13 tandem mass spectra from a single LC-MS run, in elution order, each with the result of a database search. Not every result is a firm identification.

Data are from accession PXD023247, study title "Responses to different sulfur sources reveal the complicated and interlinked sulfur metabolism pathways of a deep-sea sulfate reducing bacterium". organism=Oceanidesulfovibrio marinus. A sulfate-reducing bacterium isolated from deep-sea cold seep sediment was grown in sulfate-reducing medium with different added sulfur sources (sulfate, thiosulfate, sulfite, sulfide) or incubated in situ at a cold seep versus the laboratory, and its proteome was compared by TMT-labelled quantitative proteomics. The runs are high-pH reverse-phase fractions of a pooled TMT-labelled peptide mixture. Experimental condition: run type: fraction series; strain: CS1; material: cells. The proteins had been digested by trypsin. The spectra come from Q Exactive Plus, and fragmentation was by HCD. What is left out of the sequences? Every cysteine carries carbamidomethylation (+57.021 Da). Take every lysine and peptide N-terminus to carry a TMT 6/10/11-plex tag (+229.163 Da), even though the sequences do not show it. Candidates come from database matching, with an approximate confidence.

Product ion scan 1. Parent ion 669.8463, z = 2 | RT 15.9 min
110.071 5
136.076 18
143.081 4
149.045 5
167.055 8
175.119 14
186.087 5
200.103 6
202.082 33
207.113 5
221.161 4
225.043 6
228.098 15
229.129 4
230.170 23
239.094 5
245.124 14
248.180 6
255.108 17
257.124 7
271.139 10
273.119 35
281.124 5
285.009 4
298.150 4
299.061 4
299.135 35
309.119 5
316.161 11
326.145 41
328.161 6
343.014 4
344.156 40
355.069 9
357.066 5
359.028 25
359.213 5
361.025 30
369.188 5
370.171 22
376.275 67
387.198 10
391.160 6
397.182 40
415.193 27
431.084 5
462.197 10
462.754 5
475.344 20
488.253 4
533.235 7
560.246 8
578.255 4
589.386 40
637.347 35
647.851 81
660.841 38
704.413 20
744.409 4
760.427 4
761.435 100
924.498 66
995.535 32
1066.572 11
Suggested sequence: unassigned

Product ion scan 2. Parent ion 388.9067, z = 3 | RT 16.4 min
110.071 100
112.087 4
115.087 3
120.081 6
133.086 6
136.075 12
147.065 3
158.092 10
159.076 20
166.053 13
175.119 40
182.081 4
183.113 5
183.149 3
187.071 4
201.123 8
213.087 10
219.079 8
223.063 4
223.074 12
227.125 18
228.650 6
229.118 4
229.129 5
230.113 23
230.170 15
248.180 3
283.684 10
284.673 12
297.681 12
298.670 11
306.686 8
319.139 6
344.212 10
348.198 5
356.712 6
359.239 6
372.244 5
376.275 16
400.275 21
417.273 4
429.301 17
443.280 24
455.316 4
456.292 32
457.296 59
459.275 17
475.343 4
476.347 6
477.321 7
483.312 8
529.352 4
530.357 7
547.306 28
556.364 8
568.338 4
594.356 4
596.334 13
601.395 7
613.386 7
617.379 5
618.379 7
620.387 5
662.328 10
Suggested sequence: TQHIPLAR (0.55)
Peak identities:
y1: 175.119
y3: 359.239
y4: 456.292
y4(2+): 228.650
b2: 459.275
b3: 596.334
b3(2+): 298.670
y1-NH3: 158.092
y2-NH3: 229.129
a3: 568.338
H immonium: 110.071
R-NH3 immonium: 112.087
tag ion: 230.170

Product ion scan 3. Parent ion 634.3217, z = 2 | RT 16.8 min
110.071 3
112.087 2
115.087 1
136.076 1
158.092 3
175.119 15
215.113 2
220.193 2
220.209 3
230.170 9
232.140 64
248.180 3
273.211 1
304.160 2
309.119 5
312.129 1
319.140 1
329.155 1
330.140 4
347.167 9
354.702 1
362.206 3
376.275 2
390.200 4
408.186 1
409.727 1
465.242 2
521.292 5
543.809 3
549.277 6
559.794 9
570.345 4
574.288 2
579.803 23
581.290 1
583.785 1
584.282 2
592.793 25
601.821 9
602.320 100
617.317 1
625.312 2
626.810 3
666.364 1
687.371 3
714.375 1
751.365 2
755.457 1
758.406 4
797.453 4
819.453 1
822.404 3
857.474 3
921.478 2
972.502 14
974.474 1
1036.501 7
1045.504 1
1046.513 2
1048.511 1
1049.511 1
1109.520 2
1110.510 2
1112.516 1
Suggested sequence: unassigned

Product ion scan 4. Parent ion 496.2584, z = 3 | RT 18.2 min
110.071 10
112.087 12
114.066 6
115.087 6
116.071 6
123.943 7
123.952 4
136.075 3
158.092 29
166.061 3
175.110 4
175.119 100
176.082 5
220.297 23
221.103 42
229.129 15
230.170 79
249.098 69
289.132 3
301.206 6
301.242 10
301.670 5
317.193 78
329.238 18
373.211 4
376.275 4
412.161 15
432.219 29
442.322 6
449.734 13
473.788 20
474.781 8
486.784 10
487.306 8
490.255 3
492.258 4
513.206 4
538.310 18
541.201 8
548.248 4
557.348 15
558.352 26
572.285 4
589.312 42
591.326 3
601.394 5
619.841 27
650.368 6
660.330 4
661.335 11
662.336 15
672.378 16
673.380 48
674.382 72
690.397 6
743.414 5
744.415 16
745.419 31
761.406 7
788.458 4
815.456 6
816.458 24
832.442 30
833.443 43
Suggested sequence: unknown
A peptide near this m/z would explain some peaks: VLDDAAR, charge 2, m/z 494.78; its peaks: y1 175.119, y3 317.193, y4 432.219, b2 442.322, b3 557.348, y6 660.330, b4 672.378, b5 743.414

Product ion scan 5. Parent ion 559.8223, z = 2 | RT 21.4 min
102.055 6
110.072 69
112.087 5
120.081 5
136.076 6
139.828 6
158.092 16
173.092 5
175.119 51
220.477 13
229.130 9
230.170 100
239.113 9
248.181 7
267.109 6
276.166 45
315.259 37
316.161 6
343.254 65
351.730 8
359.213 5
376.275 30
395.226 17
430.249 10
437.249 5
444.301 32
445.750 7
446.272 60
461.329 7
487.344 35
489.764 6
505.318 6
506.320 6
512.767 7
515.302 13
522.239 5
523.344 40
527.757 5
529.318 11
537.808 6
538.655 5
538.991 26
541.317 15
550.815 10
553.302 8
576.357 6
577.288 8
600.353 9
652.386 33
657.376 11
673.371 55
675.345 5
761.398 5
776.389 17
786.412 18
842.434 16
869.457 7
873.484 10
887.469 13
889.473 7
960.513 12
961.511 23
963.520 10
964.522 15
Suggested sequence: LTGGDLSAR (0.70)
Peak identities:
y1: 175.119
y4: 446.272
y7: 675.345
y8: 776.389
b1: 343.254
b2: 444.301
b5: 673.371
b7: 873.484
y1-NH3: 158.092
y2-NH3: 229.130
y3-NH3: 316.161
a1: 315.259
prec-H2O(2+): 550.815
R-NH3 immonium: 112.087
tag ion: 230.170
Likely also present: EAVAGETHEFK, charge 3, m/z 559.31; its peaks: y1 376.275, b2 430.249, y2 523.344, b3 529.318, b4 600.353, y3 652.386, b5 657.376, b7 887.469

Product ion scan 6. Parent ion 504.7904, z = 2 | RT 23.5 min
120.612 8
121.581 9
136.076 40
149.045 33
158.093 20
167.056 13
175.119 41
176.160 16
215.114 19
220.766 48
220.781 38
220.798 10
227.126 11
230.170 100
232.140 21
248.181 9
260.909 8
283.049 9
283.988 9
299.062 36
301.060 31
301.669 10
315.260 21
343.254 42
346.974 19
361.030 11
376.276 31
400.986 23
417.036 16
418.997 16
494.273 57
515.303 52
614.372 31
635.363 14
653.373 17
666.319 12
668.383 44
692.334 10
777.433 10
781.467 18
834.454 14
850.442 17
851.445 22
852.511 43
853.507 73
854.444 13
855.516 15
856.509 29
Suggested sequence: LGDVYGR (0.70)
Peak identities:
y1: 175.119
y2: 232.140
y4: 494.273
y6: 666.319
b1: 343.254
b3: 515.303
b4: 614.372
b5: 777.433
b6: 834.454
y1-NH3: 158.093
y2-NH3: 215.114
a1: 315.260
Y immonium: 136.076
tag ion: 230.170

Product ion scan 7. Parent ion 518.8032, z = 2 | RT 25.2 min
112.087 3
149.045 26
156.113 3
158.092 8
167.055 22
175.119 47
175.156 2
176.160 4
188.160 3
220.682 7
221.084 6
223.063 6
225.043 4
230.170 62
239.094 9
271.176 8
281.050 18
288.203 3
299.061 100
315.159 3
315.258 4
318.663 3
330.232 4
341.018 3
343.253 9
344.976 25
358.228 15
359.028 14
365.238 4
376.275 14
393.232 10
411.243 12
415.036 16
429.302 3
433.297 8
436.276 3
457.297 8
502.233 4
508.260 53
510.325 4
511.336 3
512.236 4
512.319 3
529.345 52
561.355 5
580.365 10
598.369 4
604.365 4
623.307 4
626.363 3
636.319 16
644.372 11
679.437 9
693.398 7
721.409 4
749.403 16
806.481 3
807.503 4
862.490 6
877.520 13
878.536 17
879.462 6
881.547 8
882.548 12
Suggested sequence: YDGALLR (0.40)
Peak identities:
y1: 175.119
y2: 288.203
y5: 529.345
y6: 644.372
b1: 393.232
b2: 508.260
b4: 636.319
b5: 749.403
b6: 862.490
y1-NH3: 158.092
y2-NH3: 271.176
y5-NH3: 512.319
y6-H2O: 626.363
a1: 365.238
a5: 721.409
R-NH3 immonium: 112.087
tag ion: 230.170

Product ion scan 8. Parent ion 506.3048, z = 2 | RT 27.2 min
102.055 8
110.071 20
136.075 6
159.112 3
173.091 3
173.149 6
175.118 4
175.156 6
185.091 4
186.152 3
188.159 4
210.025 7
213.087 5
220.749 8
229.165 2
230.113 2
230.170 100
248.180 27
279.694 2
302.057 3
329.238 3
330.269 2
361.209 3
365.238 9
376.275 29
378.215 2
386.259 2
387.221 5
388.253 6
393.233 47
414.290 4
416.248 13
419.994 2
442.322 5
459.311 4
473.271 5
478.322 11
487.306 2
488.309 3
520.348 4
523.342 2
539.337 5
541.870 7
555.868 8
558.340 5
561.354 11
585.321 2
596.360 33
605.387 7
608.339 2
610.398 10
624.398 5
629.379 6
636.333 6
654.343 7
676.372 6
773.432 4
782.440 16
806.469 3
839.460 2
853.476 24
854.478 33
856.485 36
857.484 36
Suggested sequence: unidentified

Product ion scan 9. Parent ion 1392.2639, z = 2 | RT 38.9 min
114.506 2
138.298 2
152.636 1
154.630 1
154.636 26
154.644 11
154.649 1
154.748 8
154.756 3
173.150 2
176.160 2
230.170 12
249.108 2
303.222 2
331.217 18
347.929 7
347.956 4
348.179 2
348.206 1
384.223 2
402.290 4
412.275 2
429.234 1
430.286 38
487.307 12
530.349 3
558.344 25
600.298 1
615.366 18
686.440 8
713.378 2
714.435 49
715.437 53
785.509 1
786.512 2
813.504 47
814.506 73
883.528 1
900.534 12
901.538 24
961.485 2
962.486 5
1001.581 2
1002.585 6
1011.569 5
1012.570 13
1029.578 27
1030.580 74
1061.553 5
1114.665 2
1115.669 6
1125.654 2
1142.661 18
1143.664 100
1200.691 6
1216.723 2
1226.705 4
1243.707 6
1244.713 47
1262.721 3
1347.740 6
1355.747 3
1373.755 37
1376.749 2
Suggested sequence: unknown

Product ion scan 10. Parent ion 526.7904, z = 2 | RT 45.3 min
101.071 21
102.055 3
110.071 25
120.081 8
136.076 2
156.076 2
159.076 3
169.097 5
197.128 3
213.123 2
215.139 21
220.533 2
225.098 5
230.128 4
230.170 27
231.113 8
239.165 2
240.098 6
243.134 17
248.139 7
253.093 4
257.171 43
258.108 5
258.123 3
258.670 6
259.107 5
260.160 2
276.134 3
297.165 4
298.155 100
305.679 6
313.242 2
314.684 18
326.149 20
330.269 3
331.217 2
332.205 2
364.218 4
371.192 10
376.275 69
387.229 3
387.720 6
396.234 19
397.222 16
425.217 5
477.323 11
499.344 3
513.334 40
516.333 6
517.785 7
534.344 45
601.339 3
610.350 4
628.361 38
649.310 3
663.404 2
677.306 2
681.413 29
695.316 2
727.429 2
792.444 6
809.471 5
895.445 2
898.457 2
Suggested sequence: unidentified

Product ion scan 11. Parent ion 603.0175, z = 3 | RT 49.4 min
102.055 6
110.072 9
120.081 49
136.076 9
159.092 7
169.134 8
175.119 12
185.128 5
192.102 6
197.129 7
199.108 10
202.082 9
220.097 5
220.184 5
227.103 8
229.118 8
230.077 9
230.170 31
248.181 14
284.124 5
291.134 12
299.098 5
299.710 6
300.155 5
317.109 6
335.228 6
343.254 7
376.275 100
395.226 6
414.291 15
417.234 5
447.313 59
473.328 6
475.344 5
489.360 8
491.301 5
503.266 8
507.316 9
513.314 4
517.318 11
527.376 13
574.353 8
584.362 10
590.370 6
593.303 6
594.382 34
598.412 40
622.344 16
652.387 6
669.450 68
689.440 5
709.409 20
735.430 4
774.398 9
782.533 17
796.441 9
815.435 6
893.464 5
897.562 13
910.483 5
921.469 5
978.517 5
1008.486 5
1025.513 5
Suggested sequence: unassigned

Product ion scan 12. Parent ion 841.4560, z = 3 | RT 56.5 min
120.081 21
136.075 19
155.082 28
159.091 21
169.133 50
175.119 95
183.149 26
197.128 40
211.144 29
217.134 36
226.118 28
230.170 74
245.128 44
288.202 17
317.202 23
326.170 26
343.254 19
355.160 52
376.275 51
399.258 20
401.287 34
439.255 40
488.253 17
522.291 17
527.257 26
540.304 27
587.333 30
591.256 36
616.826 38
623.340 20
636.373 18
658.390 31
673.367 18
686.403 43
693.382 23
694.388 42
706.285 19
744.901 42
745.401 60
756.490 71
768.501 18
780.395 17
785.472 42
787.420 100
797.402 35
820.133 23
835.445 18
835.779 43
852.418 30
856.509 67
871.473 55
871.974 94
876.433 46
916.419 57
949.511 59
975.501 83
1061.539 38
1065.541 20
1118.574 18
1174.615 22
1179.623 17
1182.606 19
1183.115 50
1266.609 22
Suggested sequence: none found

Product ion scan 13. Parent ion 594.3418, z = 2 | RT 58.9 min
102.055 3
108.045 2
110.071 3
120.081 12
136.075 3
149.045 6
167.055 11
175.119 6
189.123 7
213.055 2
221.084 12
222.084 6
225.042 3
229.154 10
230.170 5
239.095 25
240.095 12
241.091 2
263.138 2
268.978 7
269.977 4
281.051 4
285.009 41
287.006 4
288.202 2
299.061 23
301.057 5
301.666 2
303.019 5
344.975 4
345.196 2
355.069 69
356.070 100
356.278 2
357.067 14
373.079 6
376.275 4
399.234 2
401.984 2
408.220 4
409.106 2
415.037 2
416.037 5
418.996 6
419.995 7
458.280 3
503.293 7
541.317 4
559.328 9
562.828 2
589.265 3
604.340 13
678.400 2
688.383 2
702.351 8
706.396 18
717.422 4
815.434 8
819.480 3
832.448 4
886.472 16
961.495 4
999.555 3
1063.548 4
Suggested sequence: EDDILAIIG (0.60)
Peak identities:
y2: 189.123
b3: 589.265
b4: 702.351
b5: 815.434
b6: 886.472
b7: 999.555
E immonium: 102.055
tag ion: 230.170
Likely also present: DLTFIEDLTSQIR, charge 3, m/z 594.00; its peaks: y1 175.119, y2 288.202, b2 458.280, y4 503.293, b3 559.328, y5 604.340, b4 706.396, y6 717.422, b5 819.480, y7 832.448, y8 961.495, b7 1063.548